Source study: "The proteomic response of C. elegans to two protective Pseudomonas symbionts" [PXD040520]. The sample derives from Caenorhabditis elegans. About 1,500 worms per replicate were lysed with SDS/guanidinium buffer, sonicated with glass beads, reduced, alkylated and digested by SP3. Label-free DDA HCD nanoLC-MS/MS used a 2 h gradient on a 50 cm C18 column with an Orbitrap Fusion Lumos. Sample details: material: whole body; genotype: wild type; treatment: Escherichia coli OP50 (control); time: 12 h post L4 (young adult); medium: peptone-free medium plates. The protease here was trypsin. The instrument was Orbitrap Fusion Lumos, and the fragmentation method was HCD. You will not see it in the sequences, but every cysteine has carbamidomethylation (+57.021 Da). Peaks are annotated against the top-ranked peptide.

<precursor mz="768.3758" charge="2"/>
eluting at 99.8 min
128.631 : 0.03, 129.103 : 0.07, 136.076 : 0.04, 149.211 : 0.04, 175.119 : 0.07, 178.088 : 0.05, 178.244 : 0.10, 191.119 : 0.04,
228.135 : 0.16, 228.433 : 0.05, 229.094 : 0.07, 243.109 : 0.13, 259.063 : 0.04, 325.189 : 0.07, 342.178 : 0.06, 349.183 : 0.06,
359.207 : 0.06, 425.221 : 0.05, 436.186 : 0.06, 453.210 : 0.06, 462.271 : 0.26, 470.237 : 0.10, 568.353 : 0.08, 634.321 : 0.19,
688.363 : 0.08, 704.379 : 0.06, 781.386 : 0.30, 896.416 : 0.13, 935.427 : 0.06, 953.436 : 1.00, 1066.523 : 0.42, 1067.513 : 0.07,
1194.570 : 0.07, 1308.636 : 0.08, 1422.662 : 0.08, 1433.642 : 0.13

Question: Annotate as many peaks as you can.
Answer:
ion	m/z
y1	175.119
b2	228.135
int(NN)	229.094
int(NQ)	243.109
b3	342.178
y3	349.183
b4-NH3	453.210
y4	462.271
b4	470.237
y6	634.321
y7	781.386
y8	896.416
y9-H2O	935.427
y9	953.436
y10	1066.523
y11	1194.570
y12	1308.636
y13	1422.662

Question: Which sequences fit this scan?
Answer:
#1 INNQLGDFGDISSR (99%)

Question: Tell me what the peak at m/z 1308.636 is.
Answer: m/z 1308.636 corresponds to y12, i.e. the last 12 residues (NQLGDFGDISSR), charge 1+.